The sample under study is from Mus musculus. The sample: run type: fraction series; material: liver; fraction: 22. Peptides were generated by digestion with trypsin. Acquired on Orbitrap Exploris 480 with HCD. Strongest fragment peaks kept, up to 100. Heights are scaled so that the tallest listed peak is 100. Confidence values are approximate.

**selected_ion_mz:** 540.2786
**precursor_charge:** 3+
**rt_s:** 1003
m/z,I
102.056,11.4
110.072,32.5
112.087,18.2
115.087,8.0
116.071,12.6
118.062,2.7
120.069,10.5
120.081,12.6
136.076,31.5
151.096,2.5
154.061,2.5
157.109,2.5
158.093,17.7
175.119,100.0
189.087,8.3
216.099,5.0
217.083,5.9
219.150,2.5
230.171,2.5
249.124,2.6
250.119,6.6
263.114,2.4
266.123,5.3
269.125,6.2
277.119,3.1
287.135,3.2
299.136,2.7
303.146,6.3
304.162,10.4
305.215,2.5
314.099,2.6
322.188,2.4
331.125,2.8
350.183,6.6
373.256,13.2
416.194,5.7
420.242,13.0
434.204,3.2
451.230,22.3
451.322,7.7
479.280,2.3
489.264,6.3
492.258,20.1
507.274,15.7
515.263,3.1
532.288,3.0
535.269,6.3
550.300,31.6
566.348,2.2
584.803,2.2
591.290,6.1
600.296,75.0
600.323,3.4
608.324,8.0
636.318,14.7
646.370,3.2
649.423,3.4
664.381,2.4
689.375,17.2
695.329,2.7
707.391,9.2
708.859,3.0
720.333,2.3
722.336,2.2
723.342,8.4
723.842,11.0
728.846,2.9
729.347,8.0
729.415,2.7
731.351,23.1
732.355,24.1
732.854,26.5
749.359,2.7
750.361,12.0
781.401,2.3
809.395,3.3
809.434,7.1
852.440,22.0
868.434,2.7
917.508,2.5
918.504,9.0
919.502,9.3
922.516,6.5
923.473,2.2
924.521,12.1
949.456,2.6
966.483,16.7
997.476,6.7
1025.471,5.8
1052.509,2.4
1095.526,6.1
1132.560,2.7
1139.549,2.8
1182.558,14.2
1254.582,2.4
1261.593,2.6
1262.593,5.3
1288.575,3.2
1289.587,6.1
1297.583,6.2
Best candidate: [TMTpro]-DSENYRVFER (very strong, 99%)
Mods: a TMTpro tag on the N-terminus; Calculated mass: 1617.8072 Da; Share of listed intensity explained: 61%; Backbone bonds with an ion: 8 of 9; Source protein: Endoplasmic reticulum resident protein 44 (Erp44, Q9D1Q6); Position in protein: 171-180; Observed mass: 1617.814 Da; Order not fixed by the main ion series: Y5-R6
Explained peaks: y1 = 175.119, y9 2+ = 600.296, y4 = 550.300, Imm-Y = 136.076, b4-H2O = 732.355, y3 = 451.230, y6-NH3 = 852.440, y7 2+ = 492.258, Imm-R-NH3 = 112.087, y1-NH3 = 158.093, y5-NH3 = 689.375, y7-NH3 = 966.483, b2 = 507.274, b3 = 636.318, y9-NH3 = 1182.558, b1 = 420.242, Imm-F = 120.081, b4 = 750.361, Imm-E = 102.056, y2 = 304.162, int SE-CO = 189.087, a3 = 608.324, b2-H2O = 489.264, b6 2+ = 535.269, y9-H2O 2+ = 591.290, y8-NH3 = 1095.526, int SE = 217.083, y2-NH3 = 287.135, y3-NH3 = 434.204, int FE = 277.119, y4-H2O = 532.288, int SEN = 331.125, int FE-CO = 249.124, whole tag = 305.215, y1-H2O = 157.109, b6-NH3 = 1052.509, a2 = 479.280, b7 2+ = 584.803